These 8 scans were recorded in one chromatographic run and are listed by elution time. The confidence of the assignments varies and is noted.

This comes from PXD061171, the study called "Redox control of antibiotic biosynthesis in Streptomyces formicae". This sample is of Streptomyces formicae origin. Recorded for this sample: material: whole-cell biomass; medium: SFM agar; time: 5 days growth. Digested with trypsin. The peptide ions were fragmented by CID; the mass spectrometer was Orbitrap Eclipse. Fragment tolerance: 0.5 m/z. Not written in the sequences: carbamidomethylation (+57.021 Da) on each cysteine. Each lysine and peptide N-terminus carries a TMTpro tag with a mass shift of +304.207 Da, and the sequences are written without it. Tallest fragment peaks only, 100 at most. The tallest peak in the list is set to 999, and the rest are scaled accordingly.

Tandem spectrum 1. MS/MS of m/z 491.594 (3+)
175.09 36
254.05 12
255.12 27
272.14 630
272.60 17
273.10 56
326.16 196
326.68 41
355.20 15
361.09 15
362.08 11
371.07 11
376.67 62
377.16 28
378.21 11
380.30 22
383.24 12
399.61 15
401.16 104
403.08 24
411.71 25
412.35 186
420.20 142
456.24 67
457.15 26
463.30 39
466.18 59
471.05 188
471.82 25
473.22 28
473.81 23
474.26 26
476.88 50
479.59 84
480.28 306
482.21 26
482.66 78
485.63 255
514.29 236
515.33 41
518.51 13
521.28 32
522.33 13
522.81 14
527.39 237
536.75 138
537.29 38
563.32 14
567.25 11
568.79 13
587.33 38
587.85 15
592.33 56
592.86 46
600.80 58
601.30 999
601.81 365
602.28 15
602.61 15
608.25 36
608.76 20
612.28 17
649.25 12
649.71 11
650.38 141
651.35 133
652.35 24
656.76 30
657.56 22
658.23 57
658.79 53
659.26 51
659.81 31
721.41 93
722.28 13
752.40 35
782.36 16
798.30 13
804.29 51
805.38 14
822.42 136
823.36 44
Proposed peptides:
  DTEATHIEPR - very strong, 99%
Formula: C56[13C]7H102N16[15N]2O22 | Bond coverage: 9 of 9 | Protein match: tRNA-dependent lipid II--amino acid ligase (KY5_4039, A0A291QC39)
Matched peaks: b(8)++ 601.30; y(2) 272.14; b(6)++ 480.28; p-H2O+++ 485.63; y(9)++ 527.39; y(4) 514.29; y(5)++ 326.16; y(7)++ 412.35; b(1) 420.20; b(3) 650.38; b(7)++ 536.75; b(5) 822.42; y(3) 401.16; b(4) 721.41; y(6)++ 376.67; y(8)++ 476.88; y(4) M+1 515.33; y(1) 175.09; y(6) 752.40; b(2) 521.28; y(2)-NH3 255.12; b(4) M+1 722.28; b(2) M+1 522.33

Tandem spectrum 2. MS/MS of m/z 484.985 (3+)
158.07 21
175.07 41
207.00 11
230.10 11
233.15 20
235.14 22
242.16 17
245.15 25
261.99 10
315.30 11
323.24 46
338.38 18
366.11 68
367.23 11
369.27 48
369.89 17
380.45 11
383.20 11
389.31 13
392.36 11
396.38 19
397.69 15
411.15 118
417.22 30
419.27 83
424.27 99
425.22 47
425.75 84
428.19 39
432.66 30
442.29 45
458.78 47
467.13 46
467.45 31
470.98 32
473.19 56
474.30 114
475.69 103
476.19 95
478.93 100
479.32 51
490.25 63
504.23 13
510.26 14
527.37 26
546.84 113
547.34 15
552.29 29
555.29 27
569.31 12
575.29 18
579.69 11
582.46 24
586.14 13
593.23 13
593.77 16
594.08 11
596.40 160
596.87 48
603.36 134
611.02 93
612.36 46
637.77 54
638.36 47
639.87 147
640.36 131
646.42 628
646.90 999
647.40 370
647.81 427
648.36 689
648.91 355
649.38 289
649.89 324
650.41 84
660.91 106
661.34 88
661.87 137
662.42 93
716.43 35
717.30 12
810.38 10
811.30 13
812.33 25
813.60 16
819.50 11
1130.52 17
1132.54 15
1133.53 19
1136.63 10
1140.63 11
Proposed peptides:
  KLELVSR - strong, 90%
Formula: C53[13C]14H119N13[15N]4O17 | Bond coverage: 6 of 6
Matched peaks: b(5)++ 596.40; b(6)++ 639.87; y(5) 603.36; y(4) 474.30; b(4)++ 546.84; p-H2O+++ 478.93; b(2)++ 425.75; b(1)++ 369.27; y(1) 175.07; y(6) 716.43; y(2)-NH3 245.15; y(1)-NH3 158.07; y(6) M+1 717.30

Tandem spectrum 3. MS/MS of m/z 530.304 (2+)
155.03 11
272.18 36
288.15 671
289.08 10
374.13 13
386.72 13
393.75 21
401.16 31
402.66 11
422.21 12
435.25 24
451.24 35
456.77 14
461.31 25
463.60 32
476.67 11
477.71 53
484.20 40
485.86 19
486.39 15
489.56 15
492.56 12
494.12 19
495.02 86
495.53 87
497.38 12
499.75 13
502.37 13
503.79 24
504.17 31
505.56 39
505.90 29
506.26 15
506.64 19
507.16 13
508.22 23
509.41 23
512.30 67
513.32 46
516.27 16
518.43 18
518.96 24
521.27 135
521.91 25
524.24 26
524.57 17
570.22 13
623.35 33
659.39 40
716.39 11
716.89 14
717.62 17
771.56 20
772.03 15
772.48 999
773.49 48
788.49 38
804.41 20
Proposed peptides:
  SAPVLPGD - moderate, 75%
  other - very weak, 25%
Matched peaks: b(5) 772.48; y(3) 288.15; p-H2O++ 521.27; b(5) M+1 773.49; b(4) 659.39; y(4) 401.16; a(2) 435.25

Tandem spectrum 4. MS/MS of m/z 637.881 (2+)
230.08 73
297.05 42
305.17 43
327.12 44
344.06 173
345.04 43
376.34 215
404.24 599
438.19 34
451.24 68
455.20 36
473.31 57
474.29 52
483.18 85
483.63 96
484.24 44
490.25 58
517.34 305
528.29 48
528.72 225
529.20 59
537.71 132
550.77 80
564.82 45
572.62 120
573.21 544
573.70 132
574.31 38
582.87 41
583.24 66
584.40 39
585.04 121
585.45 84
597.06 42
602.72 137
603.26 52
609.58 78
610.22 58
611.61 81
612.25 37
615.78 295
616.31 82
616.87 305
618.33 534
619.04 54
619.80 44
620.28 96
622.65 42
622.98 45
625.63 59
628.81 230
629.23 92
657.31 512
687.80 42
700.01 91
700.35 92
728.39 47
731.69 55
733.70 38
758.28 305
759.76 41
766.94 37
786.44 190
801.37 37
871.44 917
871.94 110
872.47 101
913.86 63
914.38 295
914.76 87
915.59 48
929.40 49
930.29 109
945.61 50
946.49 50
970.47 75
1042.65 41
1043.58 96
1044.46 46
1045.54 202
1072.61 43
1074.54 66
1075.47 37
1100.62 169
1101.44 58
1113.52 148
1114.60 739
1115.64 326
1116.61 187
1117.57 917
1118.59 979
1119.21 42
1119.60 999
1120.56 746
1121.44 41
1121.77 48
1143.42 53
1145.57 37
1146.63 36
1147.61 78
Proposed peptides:
  VLTPAQWR - very strong, 99%
Formula: C53[13C]7H96N14[15N]2O14 | Bond coverage: 6 of 7 | Protein match: Inosose dehydratase (KY5_2887, A0A291Q8U5)
Matched peaks: y(7) 871.44; b(1) 404.24; b(3) 618.33; y(5) 657.31; b(2) 517.34; y(6) 758.28; b(6) 914.38; p-H2O++ 628.81; a(1) 376.34; b(5) 786.44; y(2)-NH3 344.06; b(7) 1100.62; b(7) M+1 1101.44; a(7) 1072.61

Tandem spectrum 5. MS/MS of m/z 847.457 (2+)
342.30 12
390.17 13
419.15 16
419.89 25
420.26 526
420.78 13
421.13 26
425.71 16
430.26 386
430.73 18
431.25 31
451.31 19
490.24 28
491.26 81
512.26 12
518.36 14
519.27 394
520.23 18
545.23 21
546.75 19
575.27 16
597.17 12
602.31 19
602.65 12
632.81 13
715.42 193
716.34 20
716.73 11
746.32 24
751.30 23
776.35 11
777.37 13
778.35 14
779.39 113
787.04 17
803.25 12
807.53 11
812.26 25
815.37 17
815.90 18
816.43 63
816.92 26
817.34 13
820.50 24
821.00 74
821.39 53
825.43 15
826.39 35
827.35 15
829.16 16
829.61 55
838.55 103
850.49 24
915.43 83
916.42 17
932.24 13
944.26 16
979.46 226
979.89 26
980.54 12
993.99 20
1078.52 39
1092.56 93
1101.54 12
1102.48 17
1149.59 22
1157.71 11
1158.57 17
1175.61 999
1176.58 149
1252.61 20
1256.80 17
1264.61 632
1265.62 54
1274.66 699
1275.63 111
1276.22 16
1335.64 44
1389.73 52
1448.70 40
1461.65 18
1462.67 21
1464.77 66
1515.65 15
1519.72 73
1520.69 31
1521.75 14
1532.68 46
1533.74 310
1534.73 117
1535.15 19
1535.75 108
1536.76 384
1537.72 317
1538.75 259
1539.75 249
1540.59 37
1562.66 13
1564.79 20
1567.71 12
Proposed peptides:
  DVPYAELGDALAR - very strong, 99%
Formula: C69[13C]7H121N17[15N]2O24 | Bond coverage: 12 of 12 | Protein match: Galactokinase (galK, A0A291QA35)
Matched peaks: y(11) 1175.61; y(12) 1274.66; b(9) 1264.61; b(1) 420.26; b(2) 519.27; y(4) 430.26; b(6) 979.46; y(7) 715.42; y(11) M+1 1176.58; b(4) 779.39; y(12) M+1 1275.63; p-H2O++ 838.55; b(7) 1092.56; y(9) 915.43; a(2) 491.26; b(12) 1519.72; b(9) M+1 1265.62; b(10) 1335.64; b(11) 1448.70; y(10) 1078.52; y(8)-H2O 826.39; b(12) M+1 1520.69; b(5) 850.49; b(8) 1149.59; y(5) 545.23; y(7) M+1 716.34; b(2) M+1 520.23; y(9) M+1 916.42

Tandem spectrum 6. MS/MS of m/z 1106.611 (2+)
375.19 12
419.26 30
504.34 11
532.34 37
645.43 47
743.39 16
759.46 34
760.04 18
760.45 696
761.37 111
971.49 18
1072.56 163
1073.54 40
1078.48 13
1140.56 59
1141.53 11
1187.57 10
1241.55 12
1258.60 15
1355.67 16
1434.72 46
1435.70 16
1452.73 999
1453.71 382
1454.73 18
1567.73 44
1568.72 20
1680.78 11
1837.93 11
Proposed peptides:
  NLIDPPADTPTLGIDLSR - very strong, 99%
Formula: C91[13C]7H163N23[15N]2O32 | Bond coverage: 6 of 17 | Protein match: Xaa-Pro dipeptidyl-peptidase C-terminal domain-containing protein (KY5_7108, A0A291QKT7)
Matched peaks: y(14) 1452.73; b(4) 760.45; y(14) M+1 1453.71; y(10) 1072.56; b(4) M+1 761.37; b(8) 1140.56; b(3) 645.43; y(14)-H2O 1434.72; y(15) 1567.73; y(10) M+1 1073.54; b(2) 532.34; b(1) 419.26; y(15) M+1 1568.72; b(4)-NH3 743.39; y(3) 375.19; b(15) 1837.93; b(8) M+1 1141.53; a(2) 504.34

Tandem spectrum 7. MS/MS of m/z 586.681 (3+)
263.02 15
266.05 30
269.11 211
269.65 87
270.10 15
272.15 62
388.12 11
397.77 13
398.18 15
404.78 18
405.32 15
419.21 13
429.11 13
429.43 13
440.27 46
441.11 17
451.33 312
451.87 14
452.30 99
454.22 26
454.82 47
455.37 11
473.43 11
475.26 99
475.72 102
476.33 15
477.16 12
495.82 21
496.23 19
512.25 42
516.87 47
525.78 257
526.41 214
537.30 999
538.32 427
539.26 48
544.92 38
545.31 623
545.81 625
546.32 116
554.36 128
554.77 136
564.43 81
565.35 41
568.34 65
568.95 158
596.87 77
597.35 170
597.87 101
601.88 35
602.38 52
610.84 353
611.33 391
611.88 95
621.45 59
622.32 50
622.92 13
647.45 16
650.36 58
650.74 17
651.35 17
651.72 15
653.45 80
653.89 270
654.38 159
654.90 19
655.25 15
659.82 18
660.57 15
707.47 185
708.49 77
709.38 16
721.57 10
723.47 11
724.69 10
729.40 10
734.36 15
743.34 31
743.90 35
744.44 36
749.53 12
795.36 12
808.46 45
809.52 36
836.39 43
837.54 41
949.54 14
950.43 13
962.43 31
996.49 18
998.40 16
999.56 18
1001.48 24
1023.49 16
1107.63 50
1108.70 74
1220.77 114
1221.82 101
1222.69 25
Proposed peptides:
  LGVFDLTGLPPAPR at M+1 - strong, 90%
Formula: C76[13C]7H134N18[15N]2O21 | Bond coverage: 8 of 13
Matched peaks: y(5) 537.30; b(8)-H2O++ 545.31; y(5) M+1 538.32; b(9)++ 611.33; b(7)++ 525.78; y(5)++ 269.11; y(7) 707.47; b(8)++ 554.77; b(9) 1220.77; b(9) M+1 1221.82; b(2) 475.26; y(7) M+1 708.49; y(2) 272.15; b(8) 1107.63; b(7)-H2O++ 516.87; y(4) 440.27; y(8) 808.46; b(5) 836.39; b(9)-H2O++ 601.88; y(4) M+1 441.11

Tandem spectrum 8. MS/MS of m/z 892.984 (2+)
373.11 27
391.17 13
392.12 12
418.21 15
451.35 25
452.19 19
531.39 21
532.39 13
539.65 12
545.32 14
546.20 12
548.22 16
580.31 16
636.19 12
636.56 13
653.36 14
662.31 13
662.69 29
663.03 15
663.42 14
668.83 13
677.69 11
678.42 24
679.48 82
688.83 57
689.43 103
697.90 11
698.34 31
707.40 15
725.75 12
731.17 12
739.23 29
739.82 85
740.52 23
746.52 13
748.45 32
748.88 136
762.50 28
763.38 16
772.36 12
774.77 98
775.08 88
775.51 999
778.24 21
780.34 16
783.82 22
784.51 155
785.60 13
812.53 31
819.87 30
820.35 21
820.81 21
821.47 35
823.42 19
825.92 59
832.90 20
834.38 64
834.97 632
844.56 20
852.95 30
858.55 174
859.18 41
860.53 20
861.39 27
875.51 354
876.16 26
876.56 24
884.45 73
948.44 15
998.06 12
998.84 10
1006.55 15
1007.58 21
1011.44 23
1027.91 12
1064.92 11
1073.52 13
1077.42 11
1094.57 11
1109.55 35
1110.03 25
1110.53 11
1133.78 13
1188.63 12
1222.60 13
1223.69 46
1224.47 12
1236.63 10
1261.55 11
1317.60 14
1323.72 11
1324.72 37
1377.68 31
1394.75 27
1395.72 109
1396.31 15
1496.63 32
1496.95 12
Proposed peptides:
  FLAALADSETATATV - strong, 90%
Formula: C73[13C]7H130N16[15N]2O27 | Bond coverage: 2 of 14 | Protein match: Thioredoxin reductase (KY5_4053, A0A291QBI7)
Matched peaks: b(4)-H2O 689.43; a(4) 679.48; y(4)-H2O 373.11; b(11) 1394.75; b(5) 820.35